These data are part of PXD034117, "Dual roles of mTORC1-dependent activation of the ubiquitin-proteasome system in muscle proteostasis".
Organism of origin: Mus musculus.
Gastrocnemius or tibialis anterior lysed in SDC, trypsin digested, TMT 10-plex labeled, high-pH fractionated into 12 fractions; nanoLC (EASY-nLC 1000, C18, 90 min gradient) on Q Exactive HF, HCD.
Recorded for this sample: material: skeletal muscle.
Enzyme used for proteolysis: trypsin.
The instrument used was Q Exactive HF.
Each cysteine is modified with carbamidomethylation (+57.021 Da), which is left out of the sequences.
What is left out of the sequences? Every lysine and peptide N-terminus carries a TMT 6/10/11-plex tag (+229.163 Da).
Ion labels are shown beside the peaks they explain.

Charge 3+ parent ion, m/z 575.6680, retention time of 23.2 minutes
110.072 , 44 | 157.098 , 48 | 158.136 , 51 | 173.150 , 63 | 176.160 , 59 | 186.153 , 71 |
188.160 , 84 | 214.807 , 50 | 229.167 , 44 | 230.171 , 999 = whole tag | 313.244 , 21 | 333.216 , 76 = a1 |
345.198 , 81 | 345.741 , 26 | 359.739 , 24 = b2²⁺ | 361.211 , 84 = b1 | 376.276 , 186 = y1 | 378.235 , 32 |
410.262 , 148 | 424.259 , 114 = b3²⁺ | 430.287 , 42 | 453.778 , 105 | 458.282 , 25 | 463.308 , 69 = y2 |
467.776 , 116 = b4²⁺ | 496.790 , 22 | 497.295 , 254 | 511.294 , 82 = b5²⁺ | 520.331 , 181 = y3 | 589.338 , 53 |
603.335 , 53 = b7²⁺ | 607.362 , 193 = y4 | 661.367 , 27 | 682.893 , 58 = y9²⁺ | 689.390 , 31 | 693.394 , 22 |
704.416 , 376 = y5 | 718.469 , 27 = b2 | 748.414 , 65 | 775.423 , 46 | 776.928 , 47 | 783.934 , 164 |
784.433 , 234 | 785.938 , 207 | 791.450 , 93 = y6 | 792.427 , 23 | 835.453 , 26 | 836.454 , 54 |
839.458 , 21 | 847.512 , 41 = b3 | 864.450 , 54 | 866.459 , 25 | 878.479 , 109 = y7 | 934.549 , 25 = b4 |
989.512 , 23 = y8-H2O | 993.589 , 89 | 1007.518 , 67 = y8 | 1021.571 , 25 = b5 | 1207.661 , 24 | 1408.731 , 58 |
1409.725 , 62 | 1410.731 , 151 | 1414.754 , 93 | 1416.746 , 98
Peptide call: MKESSPSGSK - very high, 99%
Modifications: only the fixed ones | Molecular formula: C65[13C]12H132N15[15N]3O23S | Calculated mass: 1723.9747 Da | Mass error: +4.3 ppm | Protein: MICOS complex subunit Mic19 (Chchd3, Q9CRB9) | Position in protein: 36-45 | Neutral mass: 1723.982 Da | Order not fixed by the main ion series: none